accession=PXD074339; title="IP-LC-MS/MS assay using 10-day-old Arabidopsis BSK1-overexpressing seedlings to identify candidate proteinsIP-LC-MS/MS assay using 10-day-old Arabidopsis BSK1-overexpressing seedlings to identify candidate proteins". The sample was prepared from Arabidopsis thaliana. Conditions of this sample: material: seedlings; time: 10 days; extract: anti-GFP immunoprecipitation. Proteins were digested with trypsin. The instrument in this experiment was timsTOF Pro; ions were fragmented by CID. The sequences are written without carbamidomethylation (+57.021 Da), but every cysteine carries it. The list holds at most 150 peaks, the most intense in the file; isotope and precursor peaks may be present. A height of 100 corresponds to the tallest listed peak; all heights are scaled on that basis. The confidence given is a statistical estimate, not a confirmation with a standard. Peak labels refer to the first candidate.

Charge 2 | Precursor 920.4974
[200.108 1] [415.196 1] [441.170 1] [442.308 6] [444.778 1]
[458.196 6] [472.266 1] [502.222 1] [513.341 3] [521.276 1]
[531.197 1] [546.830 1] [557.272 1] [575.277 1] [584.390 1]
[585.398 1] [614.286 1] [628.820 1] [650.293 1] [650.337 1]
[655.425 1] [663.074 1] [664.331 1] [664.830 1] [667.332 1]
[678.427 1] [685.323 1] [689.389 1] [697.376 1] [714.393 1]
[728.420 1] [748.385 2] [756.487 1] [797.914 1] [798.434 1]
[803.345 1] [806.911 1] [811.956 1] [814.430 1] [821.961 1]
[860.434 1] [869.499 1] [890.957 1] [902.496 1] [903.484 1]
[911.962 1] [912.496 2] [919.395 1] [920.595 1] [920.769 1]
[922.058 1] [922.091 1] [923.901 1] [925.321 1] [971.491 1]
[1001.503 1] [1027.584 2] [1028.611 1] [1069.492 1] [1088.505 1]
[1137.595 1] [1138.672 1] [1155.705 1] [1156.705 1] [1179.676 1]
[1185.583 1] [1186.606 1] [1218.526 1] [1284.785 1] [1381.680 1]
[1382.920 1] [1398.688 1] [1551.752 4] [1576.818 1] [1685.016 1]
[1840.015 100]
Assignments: 442.308 y4; 513.341 y5; 584.390 y6; 655.425 y7; 869.499 y9; 1027.584 y11; 1155.705 y12; 200.108 b2; 458.196 b4; 557.272 b5; 685.323 b6; 971.491 b9; 1185.583 b11; 628.820 b12++; 664.331 b13++; 1398.688 b14; 748.385 b15++; 797.914 b16++; 1138.672 y12-NH3; 811.956 y16-H2O++; 441.170 b4-NH3; 1069.492 b10-NH3; 1381.680 b14-NH3; 1576.818 b16-H2O; 585.398 y6 isotope; 664.830 b13++ isotope; 1156.705 y12 isotope
Shortlist:
- AQEEVQKSADVAAAPVVK: 0.90
Modifications: none
Elemental formula: C79H134N22O28
Theoretical neutral mass: 1838.9738 Da
Mass error: +3.5 ppm
Bonds covered: 12 of 17
Measured neutral mass: 1838.980 Da
Residues the ladder does not order: A1-Q2, S8-A9, D10-V11, V17-K18